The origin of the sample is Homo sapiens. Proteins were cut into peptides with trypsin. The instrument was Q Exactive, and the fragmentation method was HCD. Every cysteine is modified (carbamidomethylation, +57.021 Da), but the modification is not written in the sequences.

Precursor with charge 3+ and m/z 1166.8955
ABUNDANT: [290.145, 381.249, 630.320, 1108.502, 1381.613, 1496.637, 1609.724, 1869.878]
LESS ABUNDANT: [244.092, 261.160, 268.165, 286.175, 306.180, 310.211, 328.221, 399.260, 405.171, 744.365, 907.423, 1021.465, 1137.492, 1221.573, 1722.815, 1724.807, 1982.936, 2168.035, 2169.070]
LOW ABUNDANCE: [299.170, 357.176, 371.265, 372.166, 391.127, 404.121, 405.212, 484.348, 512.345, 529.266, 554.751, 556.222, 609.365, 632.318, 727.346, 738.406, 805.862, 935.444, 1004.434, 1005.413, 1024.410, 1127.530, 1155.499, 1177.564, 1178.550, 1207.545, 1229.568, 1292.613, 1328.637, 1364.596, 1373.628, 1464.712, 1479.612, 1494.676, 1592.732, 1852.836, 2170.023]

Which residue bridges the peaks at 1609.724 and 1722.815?
The spacing comes out at 113.091. That corresponds to leucine or isoleucine (L/I), residue mass 113.084.

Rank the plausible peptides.
1. LLTALNECTEWGQIFILDCLSNYNPKDDR | 99%

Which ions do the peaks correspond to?
290.145 y2; 405.171 y3; 630.320 y5; 744.365 y6; 907.423 y7; 1021.465 y8; 1108.502 y9; 554.751 y9++; 1221.573 y10; 1381.613 y11; 1496.637 y12; 1609.724 y13; 1722.815 y14; 1869.878 y15; 935.444 y15++; 1982.936 y16; 2168.035 y18; 1177.564 y19++; 1292.613 y21++; 328.221 b3; 399.260 b4; 512.345 b5; 1004.434 y8-NH3; 1364.596 y11-NH3; 1479.612 y12-NH3; 1852.836 y15-NH3; 310.211 b3-H2O; 381.249 b4-H2O; 609.365 b6-NH3; 738.406 b7-NH3; 1127.530 b10-H2O; 371.265 a4; 484.348 a5; 244.092 internal NE; 261.160 internal IF; 268.165 internal LTA-H2O; 286.175 internal LTA; 299.170 internal ALN; 357.176 internal LNE; 372.166 internal WGQ; 391.127 internal ECT; 404.121 internal NEC

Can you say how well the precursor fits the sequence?
From the calculated m/z, 1166.8938, an error of +1.5 ppm follows.

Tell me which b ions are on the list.
b3, b4 and b5.

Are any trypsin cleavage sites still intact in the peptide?
1, namely after K26.

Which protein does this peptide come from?
AP-2 complex subunit beta (AP2B1, P63010), residues 207 to 235.